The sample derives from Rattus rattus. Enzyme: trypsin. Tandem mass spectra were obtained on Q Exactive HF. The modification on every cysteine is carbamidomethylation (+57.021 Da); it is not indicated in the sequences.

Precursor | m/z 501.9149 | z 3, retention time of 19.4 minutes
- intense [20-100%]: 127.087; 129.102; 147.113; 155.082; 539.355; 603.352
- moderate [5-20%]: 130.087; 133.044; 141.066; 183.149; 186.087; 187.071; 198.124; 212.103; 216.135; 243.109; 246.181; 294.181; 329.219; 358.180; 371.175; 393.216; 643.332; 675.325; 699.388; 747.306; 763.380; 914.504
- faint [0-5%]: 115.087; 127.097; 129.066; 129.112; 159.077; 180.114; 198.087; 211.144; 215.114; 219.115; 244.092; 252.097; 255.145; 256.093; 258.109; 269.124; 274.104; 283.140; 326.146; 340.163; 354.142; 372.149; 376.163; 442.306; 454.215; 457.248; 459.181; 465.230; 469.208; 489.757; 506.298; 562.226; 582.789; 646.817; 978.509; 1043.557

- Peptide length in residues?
  15 residues long.

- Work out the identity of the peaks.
  147.113 y1 +K, 246.181 y2 +V, 393.216 y3 +M(+15.99), 506.298 y4 +L, 603.352 y5 +P, 763.380 y6 +C, 978.509 y8 +SK, 489.757 y8^2, 582.789 y10^2 +GE, 646.817 y12^2 +GA, 675.325 y13^2 +G, 155.082 b2 +GP, 212.103 b3 +G, 269.124 b4 +G, 340.163 b5 +A, 371.175 b9^2, 129.102 y1-18, 130.087 y1-17, 329.219 y3-64, 539.355 y5-64, 699.388 y6-64, 914.504 y8-64, 1043.557 y9-64, 643.332 y13-64^2, 127.087 a2, 129.066 GA internal, 159.077 GE-28 internal, 183.149 PL-28 internal, 186.087 GGA internal, 187.071 GE internal, 198.124 SK-18 internal, 211.144 PL internal, 216.135 SK internal, 243.109 GGAG internal, 256.093 GES-18 internal, 258.109 AGE internal, 274.104 GES internal, 283.140 PGGA internal, 358.180 PLM(+15.99) internal, 376.163 SKC internal, 457.248 PLM(+15.99)V internal, 133.044 immonium C(cam)

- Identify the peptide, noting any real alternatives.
  1. GPGGAGESKCPLM(+15.99)VK 99%

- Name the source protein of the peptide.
  Transthyretin (Ttr, P02767, Rattus norvegicus), residues 21 to 35.

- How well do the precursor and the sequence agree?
  A theoretical m/z of 501.9147 puts the error at +0.5 ppm.